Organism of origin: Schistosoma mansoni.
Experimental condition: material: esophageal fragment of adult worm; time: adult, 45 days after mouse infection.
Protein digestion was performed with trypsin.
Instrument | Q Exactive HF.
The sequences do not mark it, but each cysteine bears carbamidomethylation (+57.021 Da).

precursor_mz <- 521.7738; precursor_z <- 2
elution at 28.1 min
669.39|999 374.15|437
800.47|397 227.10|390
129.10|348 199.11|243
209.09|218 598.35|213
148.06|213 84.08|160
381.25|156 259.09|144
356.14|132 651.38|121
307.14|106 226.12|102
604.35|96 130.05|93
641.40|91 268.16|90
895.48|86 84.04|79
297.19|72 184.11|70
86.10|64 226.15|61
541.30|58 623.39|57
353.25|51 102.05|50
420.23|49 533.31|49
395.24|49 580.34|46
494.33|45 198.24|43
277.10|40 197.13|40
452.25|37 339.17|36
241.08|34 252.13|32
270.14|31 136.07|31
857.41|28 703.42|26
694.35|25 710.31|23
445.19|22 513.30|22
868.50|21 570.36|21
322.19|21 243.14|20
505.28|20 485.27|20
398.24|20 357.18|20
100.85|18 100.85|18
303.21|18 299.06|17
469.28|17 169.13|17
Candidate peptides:
- KPTASLAPEE 99%
Modified residues: none
Molecular formula: C45H75N11O17
Mass error: -1.1 ppm
Share of listed intensity explained: 64%
Backbone bonds with an ion: 7 of 9
Observed mass: 1041.533 Da
Cleavage: one end was not made by the enzyme
Assigned peaks: y1 at 148.06 | y2 at 277.10 | y3 at 374.15 | y4 at 445.19 | b2 at 226.15 | b4 at 398.24 | b5 at 485.27 | b6 at 598.35 | b7 at 669.39 | b9 at 895.48 | y1-H2O at 130.05 | y2-H2O at 259.09 | y3-H2O at 356.14 | b6-H2O at 580.34 | b7-H2O at 651.38 | a6 at 570.36 | a7 at 641.40 | int PT at 199.11 | int PE-H2O at 209.09 | int PE at 227.10 | int PTA-H2O at 252.13 | int PTA at 270.14 | int PTAS at 357.18 | int PTASLA at 541.30 | Imm-E-H2O at 84.04 | Imm-K-NH3 at 84.08 | Imm-L/I at 86.10 | Imm-E at 102.05